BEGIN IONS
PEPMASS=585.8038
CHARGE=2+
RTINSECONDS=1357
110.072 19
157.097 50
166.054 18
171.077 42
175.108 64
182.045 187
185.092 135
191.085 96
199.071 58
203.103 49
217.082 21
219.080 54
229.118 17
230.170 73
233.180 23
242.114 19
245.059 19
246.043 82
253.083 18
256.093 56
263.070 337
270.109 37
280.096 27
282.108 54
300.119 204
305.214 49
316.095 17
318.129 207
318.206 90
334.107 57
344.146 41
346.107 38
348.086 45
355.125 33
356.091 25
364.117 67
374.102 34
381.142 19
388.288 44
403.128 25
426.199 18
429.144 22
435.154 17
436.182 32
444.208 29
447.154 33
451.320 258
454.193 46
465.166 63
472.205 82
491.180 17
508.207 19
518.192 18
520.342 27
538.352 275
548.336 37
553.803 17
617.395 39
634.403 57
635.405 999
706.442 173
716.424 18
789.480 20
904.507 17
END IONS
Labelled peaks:
y1 +K[TMTpro] 451.320
y2 +S 538.352
y3 +P 635.405
y4 +A 706.442
b2 +TT 203.103
b3 +D 318.129
b4 +M[Oxidation] 465.166
y2-H2O 520.342
y3-H2O 617.395
y5-CH4SO 789.480
y6-CH4SO 904.507
b2-H2O 185.092
b3-H2O 300.119
b4-H2O 447.154
b5-CH4SO 472.205
b5-H2O 518.192
a2 175.108
precursor-CH4SO(2+) 553.803
int(M[Oxidation]A-CO) 191.085
int(TD-H2O) 199.071
int(TD) 217.082
int(M[Oxidation]A) 219.080
int(DM[Oxidation]) 263.070
int(DM[Oxidation]A) 334.107
int(TDM[Oxidation]-H2O) 346.107
int(TDM[Oxidation]) 364.117
int(TDM[Oxidation]A) 435.154
whole tag 305.214
Match: TTDM[Oxidation]APSK[TMTpro], 99%
Mods: oxidation on M4 and a TMTpro tag on K8 | Theoretical neutral mass: 1169.5923 Da | Precursor error: +0.7 ppm | Share of listed intensity explained: 71% | Cleavages seen: 6 of 7 | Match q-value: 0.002 | From protein: Microtubule-associated protein 4 (MAP4, P27816) | Precursor neutral mass: 1169.593 Da | Residues whose order the peaks leave open: none

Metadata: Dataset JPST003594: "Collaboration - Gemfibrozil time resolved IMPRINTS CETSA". The sample was prepared from Homo sapiens. Recorded for this sample: strain: PC3; fraction: 17. Digestion protease: trypsin. Instrument used: Q Exactive. Fragmentation used: HCD.